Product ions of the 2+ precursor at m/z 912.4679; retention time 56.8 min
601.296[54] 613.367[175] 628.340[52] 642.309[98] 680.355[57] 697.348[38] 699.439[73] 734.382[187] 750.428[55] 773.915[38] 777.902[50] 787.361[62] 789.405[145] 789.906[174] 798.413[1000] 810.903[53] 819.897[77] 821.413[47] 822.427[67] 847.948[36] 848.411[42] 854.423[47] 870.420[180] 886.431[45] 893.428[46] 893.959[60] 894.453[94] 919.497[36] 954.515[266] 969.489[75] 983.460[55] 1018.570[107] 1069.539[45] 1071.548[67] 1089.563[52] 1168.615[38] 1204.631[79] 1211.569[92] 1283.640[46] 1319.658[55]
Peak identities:
- 613.367: y6
- 750.428: y7 +H
- 954.515: y9 +GF
- 1069.539: y10 +D
- 1168.615: y11 +V
- 1283.640: y12 +D
- 798.413: y15++ +PSK
- 870.420: b8
- 1211.569: b11 +GFH
- 810.903: b15++
- 789.405: y15-H2O++
- 789.906: y15-NH3++
- 642.309: int PSKDVD
Ranking:
1) IDPSKDVDGFHPVNVGK, very high, 99%
Elemental formula: C81H126N22O26
Monoisotopic mass: 1822.9214 Da
Precursor error: -0.1 ppm
Share of listed intensity explained: 58%
Cleavages seen: 8 of 16
Precursor neutral mass: 1822.921 Da

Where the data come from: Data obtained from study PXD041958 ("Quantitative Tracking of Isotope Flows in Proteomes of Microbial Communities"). Chemoautotrophic acid mine drainage biofilms grown in laboratory bioreactors with (15NH4)2SO4 as nitrogen source; whole-cell protein extract digested and analysed by LC-MS/MS on an LTQ Orbitrap Velos with Orbitrap MS2. Experimental condition: organism: acid mine drainage microbial community; material: biofilm; time: time point 0; setting: laboratory bioreactor, 40 °C, aerobic. The proteins had been digested by trypsin. Instrument = LTQ Orbitrap Velos; fragmentation = CID.